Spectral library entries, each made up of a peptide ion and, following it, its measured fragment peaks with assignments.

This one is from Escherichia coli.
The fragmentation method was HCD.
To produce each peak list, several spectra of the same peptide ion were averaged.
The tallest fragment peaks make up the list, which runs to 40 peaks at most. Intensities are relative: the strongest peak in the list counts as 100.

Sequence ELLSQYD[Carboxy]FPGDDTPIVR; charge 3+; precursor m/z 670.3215
155.082;11 = int(PG),
175.119;41 = y1,
183.150;10 = int(PI-CO),
185.165;7,
197.129;11,
211.144;10 = int(PI),
215.139;38 = a2,
242.666;20 = y4²⁺,
243.134;27 = b2,
244.130;29,
270.109;25 = int(PGD),
274.188;21 = y2,
356.219;10 = b3,
360.193;43,
365.672;7,
385.136;27 = int(PGDD),
387.272;11 = y3,
437.182;18,
467.300;8 = y4-NH3,
476.249;12 = y9-H2O²⁺,
484.325;100 = y4,
485.254;48 = y9²⁺,
541.346;17,
585.373;54 = y5,
663.641;11,
700.401;35 = y6,
760.289;7,
778.298;9,
783.362;9,
815.428;24 = y7,
854.441;10 = y8-H2O,
855.342;41,
872.449;75 = y8,
873.353;21,
874.344;10,
951.489;8 = y9-H2O,
969.501;42 = y9,
974.419;14,
1002.416;44,
1020.426;27
ID confidence: almost certain, 99%